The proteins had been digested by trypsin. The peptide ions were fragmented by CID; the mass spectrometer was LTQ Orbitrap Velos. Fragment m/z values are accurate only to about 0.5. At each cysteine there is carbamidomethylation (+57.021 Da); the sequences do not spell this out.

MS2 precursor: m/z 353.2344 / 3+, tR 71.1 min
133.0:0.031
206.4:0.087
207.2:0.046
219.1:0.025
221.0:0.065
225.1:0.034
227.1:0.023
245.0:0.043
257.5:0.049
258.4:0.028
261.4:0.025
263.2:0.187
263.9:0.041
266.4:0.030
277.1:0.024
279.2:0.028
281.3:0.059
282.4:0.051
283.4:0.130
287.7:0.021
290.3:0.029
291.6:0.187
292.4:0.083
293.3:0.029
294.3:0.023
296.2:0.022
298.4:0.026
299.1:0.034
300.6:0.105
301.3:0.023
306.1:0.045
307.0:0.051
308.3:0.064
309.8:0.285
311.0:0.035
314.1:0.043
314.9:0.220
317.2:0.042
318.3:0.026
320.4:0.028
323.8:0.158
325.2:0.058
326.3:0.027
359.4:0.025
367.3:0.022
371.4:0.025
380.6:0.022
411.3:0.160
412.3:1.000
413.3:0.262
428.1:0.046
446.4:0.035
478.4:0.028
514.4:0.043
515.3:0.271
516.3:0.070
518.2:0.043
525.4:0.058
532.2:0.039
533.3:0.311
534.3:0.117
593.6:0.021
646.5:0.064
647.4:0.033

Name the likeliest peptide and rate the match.
K[Label:2H(4)]LLSSLGGFK[Label:2H(4)] - 95%

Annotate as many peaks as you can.
412.3	y4
533.3	b5
515.3	b5-H2O
413.3	y4 iso1
314.9	b6-H2O++
263.2	y5++
323.8	b6++
534.3	b5 iso1
516.3	b5-H2O iso1
646.5	b6
525.4	y5
446.4	b4
647.4	b6 iso1
359.4	b3

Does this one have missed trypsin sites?
No missed sites.